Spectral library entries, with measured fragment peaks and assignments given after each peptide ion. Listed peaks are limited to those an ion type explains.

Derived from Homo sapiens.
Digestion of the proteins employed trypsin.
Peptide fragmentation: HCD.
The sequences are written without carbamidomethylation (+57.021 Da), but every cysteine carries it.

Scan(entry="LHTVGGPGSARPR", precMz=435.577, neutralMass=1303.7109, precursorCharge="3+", mzs=[110.071, 175.119, 251.150, 272.171, 399.219, 427.733, 477.268, 527.791, 837.433, 854.462], intensities=[100, 79, 44, 69, 16, 20, 31, 88, 8, 8], label=["immonium H", "y1", "b2", "y2", "y8(2+)", "y9(2+)", "y10(2+)", "y11(2+)", "y9-17", "y9"])
Estimated probability: 99%